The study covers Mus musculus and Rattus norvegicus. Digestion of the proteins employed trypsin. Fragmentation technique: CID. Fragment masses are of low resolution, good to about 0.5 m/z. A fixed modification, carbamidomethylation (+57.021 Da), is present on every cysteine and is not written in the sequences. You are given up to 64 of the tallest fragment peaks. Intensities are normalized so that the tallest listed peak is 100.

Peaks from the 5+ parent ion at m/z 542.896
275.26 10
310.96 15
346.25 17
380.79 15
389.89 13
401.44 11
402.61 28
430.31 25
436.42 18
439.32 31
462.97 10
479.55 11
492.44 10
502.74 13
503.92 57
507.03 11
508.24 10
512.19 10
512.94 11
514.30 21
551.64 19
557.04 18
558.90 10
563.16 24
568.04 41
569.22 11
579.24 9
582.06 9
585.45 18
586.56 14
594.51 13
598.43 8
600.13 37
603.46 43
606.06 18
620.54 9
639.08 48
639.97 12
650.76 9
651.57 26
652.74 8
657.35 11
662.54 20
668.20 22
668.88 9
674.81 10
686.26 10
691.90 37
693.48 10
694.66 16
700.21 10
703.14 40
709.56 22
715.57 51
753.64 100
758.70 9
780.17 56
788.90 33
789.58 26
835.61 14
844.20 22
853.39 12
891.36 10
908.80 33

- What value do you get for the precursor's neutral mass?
  2709.444 Da, i.e. (m/z − 1.00728) × 5.

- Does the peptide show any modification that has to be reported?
  None.

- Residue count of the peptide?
  25 residues.

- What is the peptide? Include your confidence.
    KAHVLAASVEQATQNFLEKGEQIAK, 99%

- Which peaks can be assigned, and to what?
  753.64: y13²⁺, 503.92: b10²⁺, 603.46: b12²⁺, 568.04: b11²⁺, 703.14: y12²⁺, 788.90: y14²⁺, 439.32: b9²⁺, 436.42: b4 or b13³⁺, 346.25: b7²⁺, 310.96: b6²⁺, 389.89: b8²⁺, 275.26: b5²⁺